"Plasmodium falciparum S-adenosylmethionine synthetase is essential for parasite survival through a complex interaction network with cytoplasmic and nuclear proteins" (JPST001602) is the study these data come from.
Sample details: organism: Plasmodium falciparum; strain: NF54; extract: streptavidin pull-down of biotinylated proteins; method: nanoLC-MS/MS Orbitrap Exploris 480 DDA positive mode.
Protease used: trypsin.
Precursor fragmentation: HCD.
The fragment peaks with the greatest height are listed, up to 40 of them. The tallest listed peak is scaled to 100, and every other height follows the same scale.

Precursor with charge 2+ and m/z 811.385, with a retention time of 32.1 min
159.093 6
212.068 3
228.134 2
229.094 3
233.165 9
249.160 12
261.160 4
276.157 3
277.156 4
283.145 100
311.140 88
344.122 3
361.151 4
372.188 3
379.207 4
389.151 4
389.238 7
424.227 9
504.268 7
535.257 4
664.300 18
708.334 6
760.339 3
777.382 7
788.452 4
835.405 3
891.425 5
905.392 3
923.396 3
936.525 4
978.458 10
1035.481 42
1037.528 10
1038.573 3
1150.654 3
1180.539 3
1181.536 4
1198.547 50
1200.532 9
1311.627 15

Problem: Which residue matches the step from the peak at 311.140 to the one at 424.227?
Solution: Between the peaks lies a gap of 113.087, matching leucine or isoleucine (L/I), for which the residue mass is 113.084.

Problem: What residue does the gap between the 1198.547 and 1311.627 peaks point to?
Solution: The interval measures 113.080 and matches leucine or isoleucine (L/I), residue mass 113.084.

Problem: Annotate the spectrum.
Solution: int(NI) 228.134; int(FI-CO) 233.165; int(IY-CO) 249.160; int(FI) 261.160; y2 276.157; int(IY) 277.156; a2 283.145; b2 311.140; int(GSNI) 372.188; int(IC(cam)D) 389.151; y3 389.238; b3 424.227; y4 504.268; y5 664.300; y6 777.382; y7 891.425; y8 978.458; y9 1035.481; y10-H2O 1180.539; y10-H2O M+1 1181.536; y10 1198.547; y11 1311.627

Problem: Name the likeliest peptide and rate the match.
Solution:
* YFIYGSNIC(cam)DLEK, probability 0.99

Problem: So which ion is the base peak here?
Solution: mz=283.145; ion=a2; description=the first 2 residues (YF), charge 1+, minus CO

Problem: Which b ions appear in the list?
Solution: b2 and b3.

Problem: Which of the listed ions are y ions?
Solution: y2, y3, y4, y5, y6, y7, y8, y9, y10 and y11.